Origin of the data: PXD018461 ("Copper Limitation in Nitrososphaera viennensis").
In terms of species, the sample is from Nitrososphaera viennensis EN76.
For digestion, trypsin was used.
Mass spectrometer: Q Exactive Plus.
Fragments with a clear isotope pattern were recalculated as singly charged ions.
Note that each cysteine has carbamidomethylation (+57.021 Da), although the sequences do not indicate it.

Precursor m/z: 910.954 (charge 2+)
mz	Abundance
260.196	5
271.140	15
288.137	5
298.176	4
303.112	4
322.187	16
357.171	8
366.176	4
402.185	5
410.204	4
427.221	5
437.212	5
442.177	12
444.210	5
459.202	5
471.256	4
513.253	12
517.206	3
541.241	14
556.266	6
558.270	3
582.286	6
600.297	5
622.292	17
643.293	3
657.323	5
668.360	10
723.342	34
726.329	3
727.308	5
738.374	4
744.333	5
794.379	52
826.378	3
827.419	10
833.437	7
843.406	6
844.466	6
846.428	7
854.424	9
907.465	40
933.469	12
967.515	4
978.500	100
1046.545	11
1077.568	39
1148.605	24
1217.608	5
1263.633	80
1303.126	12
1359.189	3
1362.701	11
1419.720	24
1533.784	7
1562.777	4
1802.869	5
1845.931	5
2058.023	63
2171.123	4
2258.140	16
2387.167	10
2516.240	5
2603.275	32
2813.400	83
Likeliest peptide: GVMNGVDAVALATGQDFR (prob. 0.99)
Modifications: none
Chemical formula: C77H125N23O26S
Intensity explained: 56%
Protein match: 3-hydroxy-3-methylglutaryl coenzyme A reductase (mvaA, A0A060HJ69)
Residues: 258-275
Taxon: Nitrososphaera viennensis
Observed mass: 1819.893 Da
Residues the ladder does not order: G1-M3, G14-Q15, F17-R18
Interpreted peaks: y9 978.500 | y12 1263.633 | y7 794.379 | y8 907.465 | y10 1077.568 | y6 723.342 | y14 1419.720 | y11 1148.605 | y5 622.292 | y2 322.187 | int NGV 271.140 | b6-NH3 541.241 | b5-NH3 442.177 | y13 1362.701 | b9 843.406 | b8-NH3 727.308 | b8 744.333 | b4 402.185 | y3 437.212 | b3 288.137 | b5 459.202 | int MNG 303.112 | b8-H2O 726.329 | b9-NH3 826.378 | b6 558.270